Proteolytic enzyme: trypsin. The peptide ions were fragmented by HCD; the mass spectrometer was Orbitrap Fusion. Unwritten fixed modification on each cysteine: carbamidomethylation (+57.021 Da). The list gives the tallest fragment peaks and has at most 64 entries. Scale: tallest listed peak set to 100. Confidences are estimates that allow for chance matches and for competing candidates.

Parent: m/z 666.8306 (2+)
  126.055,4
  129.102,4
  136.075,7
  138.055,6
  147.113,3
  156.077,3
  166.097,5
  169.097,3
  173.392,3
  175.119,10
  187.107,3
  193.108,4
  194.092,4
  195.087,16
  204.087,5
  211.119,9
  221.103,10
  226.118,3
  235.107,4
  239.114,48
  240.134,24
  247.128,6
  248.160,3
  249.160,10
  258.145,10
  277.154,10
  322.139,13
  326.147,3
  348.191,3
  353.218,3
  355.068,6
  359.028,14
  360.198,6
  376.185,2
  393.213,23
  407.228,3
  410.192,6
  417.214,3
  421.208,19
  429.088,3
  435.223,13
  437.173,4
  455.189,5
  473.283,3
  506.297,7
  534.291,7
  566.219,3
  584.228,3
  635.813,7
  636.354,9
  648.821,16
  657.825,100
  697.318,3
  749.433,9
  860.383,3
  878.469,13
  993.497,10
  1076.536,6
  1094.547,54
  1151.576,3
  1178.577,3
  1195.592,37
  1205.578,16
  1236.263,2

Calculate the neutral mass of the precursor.
With 1.00728 as the proton mass, (m/z − 1.00728) × 2 = 1331.647 Da.

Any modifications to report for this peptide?
No reportable modification.

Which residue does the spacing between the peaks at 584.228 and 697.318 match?
Observed difference: 113.090. Matching residue: leucine or isoleucine (L/I). Residue mass: 113.084.

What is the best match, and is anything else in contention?
HTTDEIYLGQR (0.99)

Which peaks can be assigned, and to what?
Imm-Y: 136.075
y1: 175.119
a2: 211.119
b2-H2O: 221.103
b2: 239.114
internal-IY-CO: 249.160
internal-IY: 277.154
y3: 360.198
b4-H2O: 437.173
b4: 455.189
y4: 473.283
b5-H2O: 566.219
b5: 584.228
y5: 636.354
p-H2O^2: 657.825
b6: 697.318
y6: 749.433
b7: 860.383
y7: 878.469
y8: 993.497
y9-H2O: 1076.536
y9: 1094.547
y10-NH3: 1178.577
y10: 1195.592

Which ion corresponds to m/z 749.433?
It is y6 at m/z 749.433: the last 6 residues (IYLGQR), charge 1+.

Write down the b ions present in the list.
b2, b4, b5, b6 and b7.